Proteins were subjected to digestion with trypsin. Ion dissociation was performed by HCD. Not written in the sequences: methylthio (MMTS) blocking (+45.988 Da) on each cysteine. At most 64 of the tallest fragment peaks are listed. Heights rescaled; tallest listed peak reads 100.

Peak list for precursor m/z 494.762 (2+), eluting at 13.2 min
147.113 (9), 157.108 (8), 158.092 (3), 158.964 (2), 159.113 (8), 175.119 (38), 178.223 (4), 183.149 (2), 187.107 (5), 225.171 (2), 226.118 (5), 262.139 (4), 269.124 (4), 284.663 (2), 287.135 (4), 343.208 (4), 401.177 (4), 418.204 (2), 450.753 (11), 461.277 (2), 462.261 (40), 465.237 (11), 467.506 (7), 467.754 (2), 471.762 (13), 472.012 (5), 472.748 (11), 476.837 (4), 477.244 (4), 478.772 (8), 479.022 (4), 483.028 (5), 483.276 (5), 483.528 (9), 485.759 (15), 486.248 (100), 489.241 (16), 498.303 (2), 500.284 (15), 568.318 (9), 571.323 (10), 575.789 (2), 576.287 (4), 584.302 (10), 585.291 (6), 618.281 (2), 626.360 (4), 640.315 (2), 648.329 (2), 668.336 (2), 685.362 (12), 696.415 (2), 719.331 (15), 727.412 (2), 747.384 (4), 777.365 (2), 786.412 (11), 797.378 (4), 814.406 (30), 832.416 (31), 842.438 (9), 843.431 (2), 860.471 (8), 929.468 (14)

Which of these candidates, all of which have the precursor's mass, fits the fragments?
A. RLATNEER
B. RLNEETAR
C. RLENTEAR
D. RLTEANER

RLTEANER, choice D. Compare the matched b and y ions: 5 for A, 4 for B, 4 for C and 10 for D.

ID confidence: firm, 99%
Assignments: {"157.108": "y1-H2O", "158.092": "y1-NH3", "175.119": "y1", "287.135": "y2-NH3", "401.177": "y3-NH3", "418.204": "y3", "485.759": "parent-H2O++", "486.248": "parent-NH3++", "489.241": "y4", "500.284": "b4", "571.323": "b5", "618.281": "y5", "668.336": "b6-NH3", "685.362": "b6", "719.331": "y6", "786.412": "a7", "797.378": "b7-NH3", "814.406": "b7", "832.416": "y7"}